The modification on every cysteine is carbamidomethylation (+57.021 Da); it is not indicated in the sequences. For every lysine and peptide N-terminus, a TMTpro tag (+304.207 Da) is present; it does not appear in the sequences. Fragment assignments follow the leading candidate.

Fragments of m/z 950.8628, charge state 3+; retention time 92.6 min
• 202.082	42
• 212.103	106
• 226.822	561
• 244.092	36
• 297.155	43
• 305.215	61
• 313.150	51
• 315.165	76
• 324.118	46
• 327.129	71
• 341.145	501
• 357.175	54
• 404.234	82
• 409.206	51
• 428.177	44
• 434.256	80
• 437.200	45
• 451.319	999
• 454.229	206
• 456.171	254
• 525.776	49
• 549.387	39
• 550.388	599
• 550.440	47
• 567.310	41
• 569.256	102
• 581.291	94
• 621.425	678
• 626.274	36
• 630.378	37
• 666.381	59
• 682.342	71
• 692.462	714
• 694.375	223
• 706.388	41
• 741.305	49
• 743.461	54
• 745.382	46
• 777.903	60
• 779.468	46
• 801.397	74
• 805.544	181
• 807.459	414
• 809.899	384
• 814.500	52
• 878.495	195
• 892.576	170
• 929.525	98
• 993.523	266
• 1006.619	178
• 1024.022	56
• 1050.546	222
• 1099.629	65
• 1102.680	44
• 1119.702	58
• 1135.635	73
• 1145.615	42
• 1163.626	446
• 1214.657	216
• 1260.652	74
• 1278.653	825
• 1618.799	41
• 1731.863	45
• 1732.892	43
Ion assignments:
y1 +K 451.32
y2 +V 550.39
y3 +A 621.43
y4 +A 692.46
y5 +L 805.54
y6 +S 892.58
y7 +N 1006.62
y8 +L 1119.70
y15^2+ 929.53
b1 +E 434.26
b2 +M(+15.99) 581.29
b3 +L 694.38
b4 +I 807.46
b5 +A 878.50
b6 +D 993.52
b7 +G 1050.55
b8 +I 1163.63
b9 +D 1278.65
b12 +PNE 1618.80
b13 +L 1731.86
y8-17 1102.68
b3-64 630.38
b4-64 743.46
b5-64 814.50
b8-64 1099.63
b8-18 1145.62
b9-64 1214.66
b9-18 1260.65
a3 666.38
a4 779.47
a8 1135.64
int. NS 202.08
int. PN 212.10
int. NE 244.09
int. LNS-18 297.16
int. LNS 315.17
int. DPN 327.13
int. PNE 341.15
int. NEL 357.18
int. PNEL 454.23
int. DPNE 456.17
int. PNELL 567.31
intact tag 305.22
Matches:
* EM(+15.99)LIADGIDPNELLNSLAAVK	confident
Modified residues: oxidation on M2; Calculated mass: 2849.5705 Da; Precursor error: -1.4 ppm; Explained intensity: 82%; Residues the ladder does not order: P10-E12

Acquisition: Digestion enzyme: trypsin. Measured on Orbitrap Fusion Lumos.